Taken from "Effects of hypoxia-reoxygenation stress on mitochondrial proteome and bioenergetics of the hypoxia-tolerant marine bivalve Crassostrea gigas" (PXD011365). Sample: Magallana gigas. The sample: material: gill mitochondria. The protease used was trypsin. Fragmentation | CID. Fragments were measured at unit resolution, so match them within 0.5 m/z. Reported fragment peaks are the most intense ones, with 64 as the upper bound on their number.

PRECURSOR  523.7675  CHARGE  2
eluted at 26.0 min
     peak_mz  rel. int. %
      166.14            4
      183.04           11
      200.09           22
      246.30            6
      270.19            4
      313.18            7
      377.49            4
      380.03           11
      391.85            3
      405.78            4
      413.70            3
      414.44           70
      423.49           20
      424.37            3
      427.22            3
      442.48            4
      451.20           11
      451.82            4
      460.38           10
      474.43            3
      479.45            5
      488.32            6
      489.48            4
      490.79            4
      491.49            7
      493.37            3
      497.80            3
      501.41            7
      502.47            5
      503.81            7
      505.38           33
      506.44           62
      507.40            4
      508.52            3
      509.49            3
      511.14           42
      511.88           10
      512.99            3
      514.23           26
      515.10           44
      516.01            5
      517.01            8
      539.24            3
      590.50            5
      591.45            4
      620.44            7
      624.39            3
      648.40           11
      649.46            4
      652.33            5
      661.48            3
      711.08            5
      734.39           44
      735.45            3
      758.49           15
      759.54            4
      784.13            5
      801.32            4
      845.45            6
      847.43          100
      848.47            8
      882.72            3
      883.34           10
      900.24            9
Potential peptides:
- AQLNENMVK, probability 0.99
Elemental formula: C43H75N13O15S; Monoisotopic mass: 1045.5226 Da; Precursor mass error: -2.1 ppm; Bonds covered: 4 of 8; Neutral mass: 1045.520 Da; Stretches of unproven order: A1-Q2, E5-M7, V8-K9
Ions assigned:
  734.39 y_6
  847.43 y_7
  200.09 b_2
  313.18 b_3
  427.22 b_4
  801.32 b_7
  183.04 b_2-NH3
  539.24 b_5-NH3
  652.33 b_6-H2O
  883.34 b_8-NH3
  515.10 p-H2O 2+
  735.45 y_6 13C
  848.47 y_7 13C